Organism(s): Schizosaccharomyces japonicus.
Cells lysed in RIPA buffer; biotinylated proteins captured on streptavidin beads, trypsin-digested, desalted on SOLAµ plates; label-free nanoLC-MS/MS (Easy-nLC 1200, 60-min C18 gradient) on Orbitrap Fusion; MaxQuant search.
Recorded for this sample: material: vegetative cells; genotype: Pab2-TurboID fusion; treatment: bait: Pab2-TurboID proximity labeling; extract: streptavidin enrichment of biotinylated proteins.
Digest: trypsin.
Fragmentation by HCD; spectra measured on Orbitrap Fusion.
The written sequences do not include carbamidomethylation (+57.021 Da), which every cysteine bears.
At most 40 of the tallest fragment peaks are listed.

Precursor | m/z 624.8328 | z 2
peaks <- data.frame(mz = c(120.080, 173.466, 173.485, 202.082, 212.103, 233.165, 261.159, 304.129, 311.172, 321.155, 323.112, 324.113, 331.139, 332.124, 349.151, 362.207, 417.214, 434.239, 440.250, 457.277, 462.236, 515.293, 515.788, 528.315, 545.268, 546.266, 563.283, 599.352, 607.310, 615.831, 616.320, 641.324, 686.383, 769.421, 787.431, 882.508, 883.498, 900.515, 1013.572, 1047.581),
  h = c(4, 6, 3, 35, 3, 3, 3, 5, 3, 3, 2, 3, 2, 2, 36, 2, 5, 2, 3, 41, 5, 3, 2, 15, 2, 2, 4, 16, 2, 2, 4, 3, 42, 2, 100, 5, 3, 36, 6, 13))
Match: SNFLTSAAPNVK, 99%
PTMs: none; Calculated mass: 1247.6510 Da; Explained intensity: 91%; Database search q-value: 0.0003; Protein match: RNA polymerase II degradation factor 1 (def1, B6K1K5); Measured neutral mass: 1247.651 Da; Residues whose order the peaks leave open: S1-N2, P9-K12
Peak assignments: 120.08 -> F immonium; 202.08 -> b2; 212.10 -> internal PN; 233.17 -> internal FL-CO; 261.16 -> internal FL; 311.17 -> internal PNV; 321.16 -> a3; 331.14 -> b3-H2O; 332.12 -> b3-NH3; 349.15 -> b3; 362.21 -> internal FLT; 434.24 -> a4; 440.25 -> y4-NH3; 457.28 -> y4; 462.24 -> b4; 515.29 -> y10-H2O(2+); 515.79 -> y10-NH3(2+); 528.32 -> y5; 545.27 -> b5-H2O; 563.28 -> b5; 599.35 -> y6; 615.83 -> prec-H2O(2+); 616.32 -> prec-NH3(2+); 686.38 -> y7; 769.42 -> y8-H2O; 787.43 -> y8; 882.51 -> y9-H2O; 900.52 -> y9; 1047.58 -> y10